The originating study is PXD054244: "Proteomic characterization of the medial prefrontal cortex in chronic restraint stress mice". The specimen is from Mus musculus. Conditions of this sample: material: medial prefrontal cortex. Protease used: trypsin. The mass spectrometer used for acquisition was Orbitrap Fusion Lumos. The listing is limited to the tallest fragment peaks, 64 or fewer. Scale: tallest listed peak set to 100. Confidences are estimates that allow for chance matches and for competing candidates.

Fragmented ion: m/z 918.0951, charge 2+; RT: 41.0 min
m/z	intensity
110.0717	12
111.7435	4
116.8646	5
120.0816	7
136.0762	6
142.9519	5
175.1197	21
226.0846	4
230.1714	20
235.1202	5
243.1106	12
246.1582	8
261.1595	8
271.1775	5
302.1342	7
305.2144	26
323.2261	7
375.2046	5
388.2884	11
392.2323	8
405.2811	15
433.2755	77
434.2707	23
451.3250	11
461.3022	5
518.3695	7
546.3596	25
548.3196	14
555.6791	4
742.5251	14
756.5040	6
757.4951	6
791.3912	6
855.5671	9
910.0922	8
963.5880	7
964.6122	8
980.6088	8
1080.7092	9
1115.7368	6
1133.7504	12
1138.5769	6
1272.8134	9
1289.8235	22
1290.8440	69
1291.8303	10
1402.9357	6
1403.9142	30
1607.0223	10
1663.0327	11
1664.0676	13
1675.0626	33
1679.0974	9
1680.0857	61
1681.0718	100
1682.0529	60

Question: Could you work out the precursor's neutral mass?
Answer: It is 1834.176 Da, since (m/z − 1.00728) × 2 gives that value.

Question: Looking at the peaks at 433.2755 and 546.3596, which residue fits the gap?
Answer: A gap of 113.0841 fits leucine or isoleucine (L/I), residue mass 113.0841.

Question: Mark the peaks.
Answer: {"175.1197": "y1", "548.3196": "y4", "980.6088": "y5", "1289.8235": "y8", "1402.9357": "y9", "433.2755": "b1", "546.3596": "b2", "756.5040": "b4", "855.5671": "b5", "271.1775": "y2-NH3", "963.5880": "y5-NH3", "1272.8134": "y8-NH3", "405.2811": "a1", "518.3695": "a2", "136.0762": "Y immonium", "305.2144": "intact tag"}

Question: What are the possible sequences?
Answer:
  [TMTpro]-QLPLVK[TMTpro]PYLR (prob. 0.99)

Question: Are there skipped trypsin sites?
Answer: It has none.

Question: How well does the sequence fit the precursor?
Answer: Error in ppm: +3.6 (calculated m/z 918.0918).

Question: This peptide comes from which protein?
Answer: Clathrin heavy chain 1 (Cltc, Q68FD5), residues 1444 to 1453 (other genes whose proteins hold it: 1).

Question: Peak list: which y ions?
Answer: y1, y4, y5, y8 and y9.